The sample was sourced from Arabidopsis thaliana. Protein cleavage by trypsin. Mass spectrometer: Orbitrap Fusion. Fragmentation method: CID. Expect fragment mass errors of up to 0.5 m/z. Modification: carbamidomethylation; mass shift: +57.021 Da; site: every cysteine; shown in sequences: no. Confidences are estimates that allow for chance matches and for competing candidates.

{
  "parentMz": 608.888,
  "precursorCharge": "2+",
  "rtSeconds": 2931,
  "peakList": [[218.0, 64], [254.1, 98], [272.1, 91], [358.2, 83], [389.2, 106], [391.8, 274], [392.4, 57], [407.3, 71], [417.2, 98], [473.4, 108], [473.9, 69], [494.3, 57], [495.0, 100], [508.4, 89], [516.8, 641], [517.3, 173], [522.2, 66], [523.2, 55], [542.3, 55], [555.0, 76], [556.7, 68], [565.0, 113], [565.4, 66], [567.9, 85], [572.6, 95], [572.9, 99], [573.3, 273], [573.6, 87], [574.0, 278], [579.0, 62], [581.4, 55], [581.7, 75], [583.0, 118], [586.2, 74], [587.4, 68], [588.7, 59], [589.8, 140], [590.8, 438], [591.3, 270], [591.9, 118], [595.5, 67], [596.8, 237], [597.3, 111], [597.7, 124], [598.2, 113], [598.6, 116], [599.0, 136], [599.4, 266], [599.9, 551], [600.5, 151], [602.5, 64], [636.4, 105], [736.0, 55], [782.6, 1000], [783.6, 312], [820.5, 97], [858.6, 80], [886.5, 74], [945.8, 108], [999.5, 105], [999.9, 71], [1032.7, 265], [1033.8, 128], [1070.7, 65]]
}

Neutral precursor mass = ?
Applying (m/z − 1.00728) × 2 yields 1215.761 Da.

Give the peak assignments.
218.0 (y2 +AK); 572.6 (y5 +KLI); 782.6 (y7 +PL); 391.8 (y7++); 945.8 (y8 +Y); 473.4 (y8++); 1032.7 (y9 +S); 516.8 (y9++); 272.1 (b3 +ALS); 886.5 (b8); 999.5 (b9 +I); 1070.7 (b10 +A); 417.2 (b4-H2O); 407.3 (a4); 858.6 (a8); 599.9 (p-H2O++); 783.6 (y7 13C); 1033.8 (y9 13C)

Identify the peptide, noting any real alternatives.
* ALSYPLKLIAK, probability 0.99

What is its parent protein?
Chaperonin 60 subunit beta 1, chloroplastic (CPN60B1, P21240), residues 502 to 512 (other genes whose proteins hold it: 8).

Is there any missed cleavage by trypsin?
Number missed: 1, directly after K7.

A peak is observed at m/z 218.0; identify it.
m/z 218.0: y2, the last 2 residues (AK), charge 1+.